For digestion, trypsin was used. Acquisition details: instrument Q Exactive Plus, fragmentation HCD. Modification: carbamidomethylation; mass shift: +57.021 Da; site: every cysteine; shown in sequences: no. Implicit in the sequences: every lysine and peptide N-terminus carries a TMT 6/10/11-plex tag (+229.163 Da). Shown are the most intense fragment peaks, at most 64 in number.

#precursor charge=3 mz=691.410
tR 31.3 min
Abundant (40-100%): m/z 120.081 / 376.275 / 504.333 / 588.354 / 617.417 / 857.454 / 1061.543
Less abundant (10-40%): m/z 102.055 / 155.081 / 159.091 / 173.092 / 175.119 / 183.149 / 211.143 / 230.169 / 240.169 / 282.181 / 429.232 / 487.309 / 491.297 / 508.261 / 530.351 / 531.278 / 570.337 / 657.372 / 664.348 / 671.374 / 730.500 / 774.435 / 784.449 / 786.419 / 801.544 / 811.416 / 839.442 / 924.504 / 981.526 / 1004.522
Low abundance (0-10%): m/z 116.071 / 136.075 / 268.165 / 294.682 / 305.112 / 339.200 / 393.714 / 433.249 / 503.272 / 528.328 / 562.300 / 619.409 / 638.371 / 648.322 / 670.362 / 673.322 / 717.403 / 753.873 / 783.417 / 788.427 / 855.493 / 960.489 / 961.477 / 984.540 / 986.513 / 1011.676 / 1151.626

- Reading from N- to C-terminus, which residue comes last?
  K, lysine.

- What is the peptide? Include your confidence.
  1. ALNEEAFGPLAILQK (99%)

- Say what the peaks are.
  E immonium: 102.055
F immonium: 120.081
int. GP: 155.081
int. PL-CO: 183.149
int. PL: 211.143
cleaved tag: 230.169
int. GPL: 268.165
int. PLA: 282.181
int. GPLA: 339.200
y(1): 376.275
y(2)-NH3: 487.309
y(2): 504.333
b(3): 528.328
y(3): 617.417
b(4): 657.372
y(4): 730.500
b(5): 786.419
y(5): 801.544
b(6)-H2O: 839.442
b(6): 857.454
b(7)-H2O: 986.513
b(7): 1004.522
y(7): 1011.676
b(8): 1061.543

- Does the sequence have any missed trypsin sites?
  Count: 0.

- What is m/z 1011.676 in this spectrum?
  The ion y(7) accounts for m/z 1011.676: the last 7 residues (PLAILQK), charge 1+.